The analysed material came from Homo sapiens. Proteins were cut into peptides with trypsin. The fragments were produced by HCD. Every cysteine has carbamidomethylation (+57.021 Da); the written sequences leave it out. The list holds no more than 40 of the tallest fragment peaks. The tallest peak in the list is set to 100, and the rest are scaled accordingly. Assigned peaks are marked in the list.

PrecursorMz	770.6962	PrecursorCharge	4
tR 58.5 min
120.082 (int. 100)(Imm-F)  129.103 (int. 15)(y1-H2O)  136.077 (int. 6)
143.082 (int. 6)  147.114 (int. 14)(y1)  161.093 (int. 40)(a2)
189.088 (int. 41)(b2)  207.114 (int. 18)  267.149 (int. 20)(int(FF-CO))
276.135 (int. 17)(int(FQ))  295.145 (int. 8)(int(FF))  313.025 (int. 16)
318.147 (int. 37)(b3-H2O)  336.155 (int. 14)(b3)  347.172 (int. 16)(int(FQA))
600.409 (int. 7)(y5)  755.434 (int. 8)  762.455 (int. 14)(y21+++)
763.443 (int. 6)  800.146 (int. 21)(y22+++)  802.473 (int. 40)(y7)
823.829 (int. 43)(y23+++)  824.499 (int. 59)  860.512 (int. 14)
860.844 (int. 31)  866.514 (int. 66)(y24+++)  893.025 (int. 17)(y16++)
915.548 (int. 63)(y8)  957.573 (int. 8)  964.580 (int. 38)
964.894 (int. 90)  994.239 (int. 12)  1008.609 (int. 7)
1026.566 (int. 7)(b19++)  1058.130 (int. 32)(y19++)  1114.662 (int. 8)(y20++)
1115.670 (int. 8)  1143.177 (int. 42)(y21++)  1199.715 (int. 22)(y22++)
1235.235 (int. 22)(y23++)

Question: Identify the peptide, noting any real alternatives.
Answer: TSFFQALGITTKISRGTIEILSDVQLIK, very strong

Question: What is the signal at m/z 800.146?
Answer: m/z 800.146 is due to y22+++, that is, the last 22 residues (LGITTKISRGTIEILSDVQLIK), charge 3+.

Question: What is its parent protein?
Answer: Putative ribosomal protein uL10-like (RPLP0P6, Q8NHW5), residues 135 to 162 (other genes whose proteins hold it: 1).

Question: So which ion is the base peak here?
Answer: The peak at m/z 120.082 is assigned to Imm-F, which represents the immonium ion of phenylalanine.